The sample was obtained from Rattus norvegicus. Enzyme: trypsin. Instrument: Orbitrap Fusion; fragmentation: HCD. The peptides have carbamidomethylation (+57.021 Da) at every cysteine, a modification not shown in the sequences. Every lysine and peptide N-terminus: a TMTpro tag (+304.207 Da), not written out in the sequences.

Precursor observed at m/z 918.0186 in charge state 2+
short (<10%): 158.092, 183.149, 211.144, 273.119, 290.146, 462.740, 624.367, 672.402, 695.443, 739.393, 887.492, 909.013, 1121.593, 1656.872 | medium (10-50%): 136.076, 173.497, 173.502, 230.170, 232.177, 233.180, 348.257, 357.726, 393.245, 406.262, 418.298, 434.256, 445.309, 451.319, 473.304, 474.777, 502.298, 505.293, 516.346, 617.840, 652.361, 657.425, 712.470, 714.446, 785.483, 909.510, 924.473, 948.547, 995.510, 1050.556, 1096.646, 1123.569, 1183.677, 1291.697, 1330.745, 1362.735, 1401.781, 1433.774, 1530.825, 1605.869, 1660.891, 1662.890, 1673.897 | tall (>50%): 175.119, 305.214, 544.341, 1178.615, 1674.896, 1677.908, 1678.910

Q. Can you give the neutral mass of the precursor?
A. 1834.023 Da, which is the difference m/z − 1.00728 multiplied by 2.

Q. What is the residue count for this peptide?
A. Its length is 14 residues.

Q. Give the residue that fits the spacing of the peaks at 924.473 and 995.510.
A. Gap 71.037: alanine (A), residue mass 71.037.

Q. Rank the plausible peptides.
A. EAFSGQAQPLLTLR
Conf.: almost certain
Also possible: none close

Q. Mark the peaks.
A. 175.12 y1; 712.47 y6; 1096.65 y10; 1183.68 y11; 1330.75 y12; 1401.78 y13; 434.26 b1; 505.29 b2; 652.36 b3; 739.39 b4; 924.47 b6; 995.51 b7; 1123.57 b8; 158.09 y1-NH3; 695.44 y6-NH3; 406.26 a1; 624.37 a3; 909.01 prec-H2O 2+; 909.51 prec-NH3 2+; 273.12 internal SGQ; 305.21 tag ion

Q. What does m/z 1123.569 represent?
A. m/z: 1123.569 | Ion: b8 | Description: the first 8 residues (EAFSGQAQ), charge 1+

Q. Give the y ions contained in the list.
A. y1, y6, y10, y11, y12 and y13.

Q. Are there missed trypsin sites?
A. Count: 0.